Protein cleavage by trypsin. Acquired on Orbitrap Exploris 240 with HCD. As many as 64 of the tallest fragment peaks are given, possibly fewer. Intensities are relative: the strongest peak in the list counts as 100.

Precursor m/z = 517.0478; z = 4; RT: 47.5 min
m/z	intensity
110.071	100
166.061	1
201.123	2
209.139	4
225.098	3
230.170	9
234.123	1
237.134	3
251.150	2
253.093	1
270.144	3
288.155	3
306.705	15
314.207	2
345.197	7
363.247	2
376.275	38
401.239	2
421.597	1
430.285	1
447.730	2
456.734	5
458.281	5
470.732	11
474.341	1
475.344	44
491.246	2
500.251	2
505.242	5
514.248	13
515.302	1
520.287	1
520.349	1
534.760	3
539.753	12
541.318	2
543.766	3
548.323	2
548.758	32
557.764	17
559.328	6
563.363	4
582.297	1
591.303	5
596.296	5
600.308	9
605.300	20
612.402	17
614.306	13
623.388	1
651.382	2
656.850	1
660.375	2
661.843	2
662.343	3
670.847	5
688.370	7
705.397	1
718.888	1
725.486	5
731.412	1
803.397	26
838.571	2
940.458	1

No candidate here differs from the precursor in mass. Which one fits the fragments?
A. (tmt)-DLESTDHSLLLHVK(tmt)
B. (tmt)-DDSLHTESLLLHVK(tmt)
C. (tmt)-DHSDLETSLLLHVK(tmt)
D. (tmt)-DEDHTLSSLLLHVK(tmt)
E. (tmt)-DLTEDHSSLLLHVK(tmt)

Chosen: E ((tmt)-DLTEDHSSLLLHVK(tmt)).

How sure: 99%
Fragment assignments: 110.071 is imm(H); 201.123 is int(SL); 209.139 is int(HV-CO); 225.098 is int(HS); 230.170 is tag ion; 237.134 is int(HV); 251.150 is int(LH); 253.093 is int(DH); 270.144 is int(SSL-H2O); 288.155 is int(SSL); 306.705 is y3^2+; 314.207 is int(SLL); 345.197 is b1; 363.247 is y4^2+; 376.275 is y1; 401.239 is int(SSLL); 421.597 is y9^3+; 430.285 is a2; 458.281 is b2; 470.732 is b6^2+; 475.344 is y2; 505.242 is b7-H2O^2+; 514.248 is b7^2+; 541.318 is b3-H2O; 548.758 is b8-H2O^2+; 557.764 is b8^2+; 559.328 is b3; 563.363 is y8^2+; 605.300 is b9-H2O^2+; 612.402 is y3; 614.306 is b9^2+; 660.375 is a4; 661.843 is b10-H2O^2+; 662.343 is b10-H2O^2+ isotope; 670.847 is b10^2+; 688.370 is b4; 725.486 is y4; 803.397 is b5; 838.571 is y5; 940.458 is b6